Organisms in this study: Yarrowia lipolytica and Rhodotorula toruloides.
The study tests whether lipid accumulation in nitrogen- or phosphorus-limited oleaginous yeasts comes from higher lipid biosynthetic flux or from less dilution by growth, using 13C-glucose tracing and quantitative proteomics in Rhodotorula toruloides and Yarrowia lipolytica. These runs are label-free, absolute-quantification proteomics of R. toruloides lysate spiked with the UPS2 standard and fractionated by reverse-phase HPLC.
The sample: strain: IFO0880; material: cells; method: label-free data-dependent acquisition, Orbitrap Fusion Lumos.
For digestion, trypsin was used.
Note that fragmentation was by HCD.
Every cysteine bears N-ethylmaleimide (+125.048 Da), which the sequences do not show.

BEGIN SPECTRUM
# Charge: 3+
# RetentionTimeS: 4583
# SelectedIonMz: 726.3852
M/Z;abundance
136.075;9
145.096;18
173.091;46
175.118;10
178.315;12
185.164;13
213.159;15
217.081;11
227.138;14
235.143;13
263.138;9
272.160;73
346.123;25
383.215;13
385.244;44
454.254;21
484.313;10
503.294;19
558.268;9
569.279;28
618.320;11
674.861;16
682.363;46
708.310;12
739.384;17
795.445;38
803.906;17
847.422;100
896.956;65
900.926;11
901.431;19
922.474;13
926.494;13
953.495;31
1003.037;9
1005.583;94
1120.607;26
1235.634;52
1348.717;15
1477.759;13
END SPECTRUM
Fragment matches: 175.118 is y1 +R; 383.215 is y3 +AH; 454.254 is y4 +A; 569.279 is y5 +D; 682.363 is y6 +I; 795.445 is y7 +I; 1005.583 is y9 +PI; 503.294 is y9++; 1120.607 is y10 +D; 1235.634 is y11 +D; 618.320 is y11++; 1348.717 is y12 +I; 674.861 is y12++; 1477.759 is y13 +E; 739.384 is y13++; 803.906 is y14++ +E; 847.422 is y15++ +S; 896.956 is y16++ +V; 953.495 is y17++ +L; 1003.037 is y18++ +V; 173.091 is b2 +TA; 272.160 is b3 +V; 385.244 is b4 +L; 484.313 is b5 +V; 145.096 is a2; 185.164 is internal VL-CO; 213.159 is internal VL; 217.081 is internal SE; 346.123 is internal SEE
Match: TAVLVSEEIDDPIIIDAAHR - confident
Monoisotopic mass: 2176.1376 Da | Mass error: -1.7 ppm | Intensity explained: 87% | Neutral mass: 2176.134 Da | Residues whose order the peaks leave open: T1-A2, P12-I13, A18-H19